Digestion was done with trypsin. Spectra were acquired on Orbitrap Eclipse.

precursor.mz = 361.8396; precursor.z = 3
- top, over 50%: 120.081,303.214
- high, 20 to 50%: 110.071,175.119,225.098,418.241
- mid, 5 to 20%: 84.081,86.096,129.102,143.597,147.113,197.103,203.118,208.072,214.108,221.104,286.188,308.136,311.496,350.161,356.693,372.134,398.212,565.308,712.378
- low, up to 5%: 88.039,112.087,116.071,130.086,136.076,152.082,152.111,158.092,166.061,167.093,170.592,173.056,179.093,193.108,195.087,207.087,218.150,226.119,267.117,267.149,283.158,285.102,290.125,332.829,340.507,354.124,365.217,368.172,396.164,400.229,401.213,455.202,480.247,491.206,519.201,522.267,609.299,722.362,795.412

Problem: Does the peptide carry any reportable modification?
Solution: Yep: oxidation on M3.

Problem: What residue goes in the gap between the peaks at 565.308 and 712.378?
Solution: Measured gap 147.070 versus residue mass 147.068: a match to phenylalanine (F).

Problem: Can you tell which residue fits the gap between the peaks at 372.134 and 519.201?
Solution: A difference of 147.067 is observed; it matches phenylalanine (F), residue mass 147.068.

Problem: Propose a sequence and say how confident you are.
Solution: SHM[+15.9949]FFDKR
Confidence in the match: 99%
Alternative assignments: none close

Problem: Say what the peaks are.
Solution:
84.08  immonium K-NH3
88.04  immonium D
110.07  immonium H
112.09  immonium R-NH3
120.08  immonium F
143.60  y2-NH3++
152.11  y2++
158.09  y1-NH3
175.12  y1
197.10  a2
207.09  b2-H2O
225.10  b2
283.16  y4++
285.10  internal-HM[+15.9949]
286.19  y2-NH3
303.21  y2
308.14  b3-CH4SO
332.83  y7+++
340.51  prec-CH4SO+++
354.12  b3-H2O
356.69  y5++
372.13  b3
400.23  y3-H2O
401.21  y3-NH3
418.24  y3
455.20  b7++
491.21  a4
519.20  b4
565.31  y4
712.38  y5
795.41  y6-CH4SO